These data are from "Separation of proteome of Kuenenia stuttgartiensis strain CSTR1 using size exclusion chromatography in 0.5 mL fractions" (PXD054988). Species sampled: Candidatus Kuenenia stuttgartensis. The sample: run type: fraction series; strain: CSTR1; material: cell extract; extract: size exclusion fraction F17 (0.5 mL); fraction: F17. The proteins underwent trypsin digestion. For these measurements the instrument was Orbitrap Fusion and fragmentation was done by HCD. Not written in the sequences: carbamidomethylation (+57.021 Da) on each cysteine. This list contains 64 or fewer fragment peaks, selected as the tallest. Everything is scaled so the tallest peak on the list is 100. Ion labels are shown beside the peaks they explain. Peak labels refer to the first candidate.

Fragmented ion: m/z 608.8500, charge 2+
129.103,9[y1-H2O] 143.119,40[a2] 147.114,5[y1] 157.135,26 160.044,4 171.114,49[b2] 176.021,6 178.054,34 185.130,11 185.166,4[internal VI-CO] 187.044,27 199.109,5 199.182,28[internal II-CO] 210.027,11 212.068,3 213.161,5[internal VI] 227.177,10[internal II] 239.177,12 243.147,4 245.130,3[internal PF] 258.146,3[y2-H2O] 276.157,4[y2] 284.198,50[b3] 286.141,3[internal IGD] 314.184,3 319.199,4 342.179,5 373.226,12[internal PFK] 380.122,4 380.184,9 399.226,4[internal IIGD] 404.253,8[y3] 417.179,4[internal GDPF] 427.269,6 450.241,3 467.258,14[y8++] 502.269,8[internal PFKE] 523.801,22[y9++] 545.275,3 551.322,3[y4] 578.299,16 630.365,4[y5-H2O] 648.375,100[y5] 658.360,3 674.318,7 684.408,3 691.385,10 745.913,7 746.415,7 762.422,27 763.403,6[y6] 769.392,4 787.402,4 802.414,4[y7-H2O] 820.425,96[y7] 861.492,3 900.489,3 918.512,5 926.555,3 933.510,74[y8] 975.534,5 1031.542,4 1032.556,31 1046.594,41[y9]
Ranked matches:
  AVIIGDPFKEK (near certain, 99%)
Calculated mass: 1215.6863 Da | Bond coverage: 9 of 10 | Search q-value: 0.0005 | Protein's organism: Kuenenia stuttgartiensis
Further peaks fit a co-eluting peptide: ALGGGVAIGAMTAK [z=2] - 185.13 b2, 319.20 y3, 450.24 y4, 578.30 y6, 691.39 y7, 762.42 y8, 861.49 y9, 918.51 y10, 975.53 y11, 1032.56 y12